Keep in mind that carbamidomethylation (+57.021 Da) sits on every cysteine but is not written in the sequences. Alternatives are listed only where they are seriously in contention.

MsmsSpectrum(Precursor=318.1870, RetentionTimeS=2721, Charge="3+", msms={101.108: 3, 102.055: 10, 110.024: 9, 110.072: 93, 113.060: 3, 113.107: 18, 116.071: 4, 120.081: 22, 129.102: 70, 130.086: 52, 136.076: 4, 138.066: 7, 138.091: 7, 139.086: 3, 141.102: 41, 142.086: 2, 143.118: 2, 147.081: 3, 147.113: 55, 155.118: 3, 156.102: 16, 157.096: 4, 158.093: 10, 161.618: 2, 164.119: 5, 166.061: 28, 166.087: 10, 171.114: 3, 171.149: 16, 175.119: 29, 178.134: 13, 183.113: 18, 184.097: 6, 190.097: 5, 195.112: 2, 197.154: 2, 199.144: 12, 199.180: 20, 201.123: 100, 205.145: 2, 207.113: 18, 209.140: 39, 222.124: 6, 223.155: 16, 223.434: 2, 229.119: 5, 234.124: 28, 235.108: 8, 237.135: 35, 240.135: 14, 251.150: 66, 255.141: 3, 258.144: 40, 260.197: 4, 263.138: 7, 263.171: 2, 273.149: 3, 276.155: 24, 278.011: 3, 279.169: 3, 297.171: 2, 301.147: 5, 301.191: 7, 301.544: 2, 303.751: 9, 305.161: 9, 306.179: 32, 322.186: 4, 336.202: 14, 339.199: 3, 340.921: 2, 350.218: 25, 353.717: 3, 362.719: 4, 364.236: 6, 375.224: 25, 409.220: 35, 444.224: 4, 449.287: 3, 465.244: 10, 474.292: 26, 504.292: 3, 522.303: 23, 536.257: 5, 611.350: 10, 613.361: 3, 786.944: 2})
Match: DLLHVVEK
Conf.: 99%
Chemical formula: C43H73N11O13; Explained intensity: 48%; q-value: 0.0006; Neutral mass: 951.539 Da; Stretches of unproven order: D1-L2
Fragment assignments:
a2 201.123
imm H 110.072
y1-H2O 129.102
y1 147.113
y1-NH3 130.086
y2-H2O 258.144
y5++ 306.179
y4 474.292
internal-LHV 350.218
y3 375.224
y2 276.155
internal-HVV 336.202
b4++ 240.135
y5 611.350
internal-HVVE 465.244
imm E 102.055
internal-LLH 364.236
b2 229.119
y6++ 362.719
internal-LHVV 449.287
imm K 101.108
b6++ 339.199
y6-H2O++ 353.717
y5-H2O++ 297.171

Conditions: Derived from Drosophila melanogaster. The sample: extract: affinity pull-down. Digestion: trypsin. Fragmentation by HCD; spectra measured on Q Exactive.